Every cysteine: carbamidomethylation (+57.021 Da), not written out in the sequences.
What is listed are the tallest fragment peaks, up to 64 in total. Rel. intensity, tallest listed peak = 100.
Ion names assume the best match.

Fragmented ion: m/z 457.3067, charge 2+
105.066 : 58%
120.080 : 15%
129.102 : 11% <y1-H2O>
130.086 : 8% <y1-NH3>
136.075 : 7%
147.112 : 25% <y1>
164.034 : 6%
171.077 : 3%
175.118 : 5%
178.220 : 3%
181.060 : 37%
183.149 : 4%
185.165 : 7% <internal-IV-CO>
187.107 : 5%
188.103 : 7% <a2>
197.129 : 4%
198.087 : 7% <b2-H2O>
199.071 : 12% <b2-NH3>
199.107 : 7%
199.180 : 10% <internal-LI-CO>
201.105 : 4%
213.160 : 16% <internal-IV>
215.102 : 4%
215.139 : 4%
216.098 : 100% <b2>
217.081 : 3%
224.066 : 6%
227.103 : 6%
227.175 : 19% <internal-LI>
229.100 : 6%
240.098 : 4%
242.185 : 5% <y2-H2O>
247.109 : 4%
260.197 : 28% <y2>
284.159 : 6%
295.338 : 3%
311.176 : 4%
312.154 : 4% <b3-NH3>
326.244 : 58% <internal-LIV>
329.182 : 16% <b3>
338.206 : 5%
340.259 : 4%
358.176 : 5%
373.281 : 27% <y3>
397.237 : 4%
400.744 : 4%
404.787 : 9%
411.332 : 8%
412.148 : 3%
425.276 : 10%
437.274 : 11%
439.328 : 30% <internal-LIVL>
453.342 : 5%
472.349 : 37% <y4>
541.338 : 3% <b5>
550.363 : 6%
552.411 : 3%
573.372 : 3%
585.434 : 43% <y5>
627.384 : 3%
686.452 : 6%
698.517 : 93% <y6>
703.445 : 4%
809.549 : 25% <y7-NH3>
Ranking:
1. SQLIVLLK (prob. 99%)
PTMs: none
Theoretical neutral mass: 912.6008 Da
Explained intensity: 66%
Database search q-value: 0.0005
Protein match: H(+)/Cl(-) exchange transporter 7 (CLCN7, P51798)
Residues: 682-689
Order taken from the database: S1-Q2

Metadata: The biological material was derived from Homo sapiens. Experimental condition: material: retinal pigment epithelium, organelle-enriched fraction; clinical group: early AMD (Minnesota Grading System stage 2). The protease used was trypsin. Measurements were performed with Orbitrap Fusion Lumos as the instrument.